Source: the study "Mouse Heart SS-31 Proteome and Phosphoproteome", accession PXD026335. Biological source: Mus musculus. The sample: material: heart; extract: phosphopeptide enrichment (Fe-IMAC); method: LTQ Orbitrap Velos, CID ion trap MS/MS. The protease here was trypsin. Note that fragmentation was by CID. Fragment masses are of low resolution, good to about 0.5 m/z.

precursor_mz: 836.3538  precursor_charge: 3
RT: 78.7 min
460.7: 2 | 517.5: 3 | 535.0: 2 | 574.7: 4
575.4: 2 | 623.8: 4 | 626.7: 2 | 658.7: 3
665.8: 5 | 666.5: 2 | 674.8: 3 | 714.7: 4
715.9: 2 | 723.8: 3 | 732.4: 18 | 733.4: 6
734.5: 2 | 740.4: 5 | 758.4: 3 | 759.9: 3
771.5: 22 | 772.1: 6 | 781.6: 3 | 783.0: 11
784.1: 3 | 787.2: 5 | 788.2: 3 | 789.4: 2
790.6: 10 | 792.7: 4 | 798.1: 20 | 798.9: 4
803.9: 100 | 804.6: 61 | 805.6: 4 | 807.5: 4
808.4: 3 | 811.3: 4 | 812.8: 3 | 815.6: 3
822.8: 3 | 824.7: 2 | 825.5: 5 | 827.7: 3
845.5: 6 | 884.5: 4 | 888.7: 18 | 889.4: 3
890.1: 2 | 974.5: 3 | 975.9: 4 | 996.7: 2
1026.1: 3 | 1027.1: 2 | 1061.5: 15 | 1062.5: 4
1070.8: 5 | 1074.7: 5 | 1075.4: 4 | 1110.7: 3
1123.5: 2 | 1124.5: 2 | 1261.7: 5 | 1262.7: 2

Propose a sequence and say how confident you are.
RMS(ph)REPT(ph)LDSISELPEEDSR [98%]

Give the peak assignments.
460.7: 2 [b7-H3PO4++] | 517.5: 3 [b8-H3PO4++] | 535.0: 2 [?] | 574.7: 4 [?]
575.4: 2 [?] | 623.8: 4 [?] | 626.7: 2 [?] | 658.7: 3 [?]
665.8: 5 [?] | 666.5: 2 [?] | 674.8: 3 [?] | 714.7: 4 [?]
715.9: 2 [?] | 723.8: 3 [b11++] | 732.4: 18 [y6] | 733.4: 6 [y6 13C]
734.5: 2 [?] | 740.4: 5 [b5] | 758.4: 3 [?] | 759.9: 3 [?]
771.5: 22 [?] | 772.1: 6 [?] | 781.6: 3 [?] | 783.0: 11 [b13-H3PO4++]
784.1: 3 [?] | 787.2: 5 [?] | 788.2: 3 [?] | 789.4: 2 [?]
790.6: 10 [?] | 792.7: 4 [?] | 798.1: 20 [?] | 798.9: 4 [?]
803.9: 100 [parent-H3PO4+++] | 804.6: 61 [?] | 805.6: 4 [?] | 807.5: 4 [?]
808.4: 3 [?] | 811.3: 4 [?] | 812.8: 3 [?] | 815.6: 3 [?]
822.8: 3 [?] | 824.7: 2 [?] | 825.5: 5 [?] | 827.7: 3 [?]
845.5: 6 [y7] | 884.5: 4 [y15++] | 888.7: 18 [b14++] | 889.4: 3 [?]
890.1: 2 [?] | 974.5: 3 [y8] | 975.9: 4 [?] | 996.7: 2 [?]
1026.1: 3 [?] | 1027.1: 2 [?] | 1061.5: 15 [y9] | 1062.5: 4 [y9 13C]
1070.8: 5 [?] | 1074.7: 5 [b18-H3PO4++] | 1075.4: 4 [?] | 1110.7: 3 [y18++]
1123.5: 2 [?] | 1124.5: 2 [?] | 1261.7: 5 [y11] | 1262.7: 2 [y11 13C]

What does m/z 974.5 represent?
m/z 974.5 is assigned as y8, that is, the last 8 residues (ELPEEDSR), charge 1+.